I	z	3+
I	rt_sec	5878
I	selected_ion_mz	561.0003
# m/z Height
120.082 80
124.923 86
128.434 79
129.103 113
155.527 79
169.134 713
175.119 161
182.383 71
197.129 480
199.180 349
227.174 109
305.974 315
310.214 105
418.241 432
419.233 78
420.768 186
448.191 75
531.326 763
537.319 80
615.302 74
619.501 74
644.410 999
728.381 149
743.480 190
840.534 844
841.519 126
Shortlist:
- LLEDSLGIPVILTAAR 0.99
Modified residues: none; Elemental formula: C76H133N19O23; Calculated mass: 1679.9822 Da; Share of listed intensity explained: 80%; Order not shown by the fragments: E3-G7, T13-A15
Assignments: internal PV-CO at 169.134 | y1 at 175.119 | internal PV at 197.129 | a2 at 199.180 | b2 at 227.174 | internal IPV at 310.214 | y4 at 418.241 | y8++ at 420.768 | y5 at 531.326 | y6 at 644.410 | b7 at 728.381 | y7 at 743.480 | y8 at 840.534

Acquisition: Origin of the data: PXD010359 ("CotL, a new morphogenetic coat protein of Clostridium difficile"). In terms of species, the sample is from Clostridioides difficile 630. The digest was prepared with trypsin. Spectra from Q Exactive HF, fragmentation method HCD.